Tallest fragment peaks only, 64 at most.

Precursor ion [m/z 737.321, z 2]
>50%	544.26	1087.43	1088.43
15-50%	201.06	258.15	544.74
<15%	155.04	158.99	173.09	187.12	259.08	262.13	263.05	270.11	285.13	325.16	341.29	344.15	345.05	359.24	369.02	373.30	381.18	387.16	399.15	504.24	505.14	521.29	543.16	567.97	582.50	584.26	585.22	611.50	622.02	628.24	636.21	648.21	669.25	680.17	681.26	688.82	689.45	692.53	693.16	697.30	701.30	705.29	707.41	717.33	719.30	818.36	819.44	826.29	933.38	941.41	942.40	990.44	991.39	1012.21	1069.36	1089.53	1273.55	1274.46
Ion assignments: 173.09 -> a2, 201.06 -> b2, 258.15 -> b3, 262.13 -> y2, 359.24 -> a4, 387.16 -> b4, 504.24 -> y4, 544.26 -> y10^2, 689.45 -> y6, 818.36 -> y7, 819.44 -> y7 isotope, 933.38 -> y8, 990.44 -> y9, 991.39 -> y9 isotope, 1087.43 -> y10, 1088.43 -> y10 isotope, 1273.55 -> y12, 1274.46 -> y12 isotope
ID: AEGEPGDEGQLEDK, probability 99%
Monoisotopic mass: 1472.6267 Da
Share of listed intensity explained: 67%
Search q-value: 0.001
Precursor neutral mass: 1472.627 Da
Order not shown by the fragments: A1-E2, G9-Q10, L11-E12, D13-K14

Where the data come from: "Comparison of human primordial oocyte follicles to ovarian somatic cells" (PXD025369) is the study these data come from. The sample was taken from Homo sapiens. The sample: clinical group: ovarian surgery patients. The proteins had been digested by trypsin. Acquisition details: instrument Orbitrap Eclipse, fragmentation HCD. Expect fragment mass errors of up to 0.5 m/z.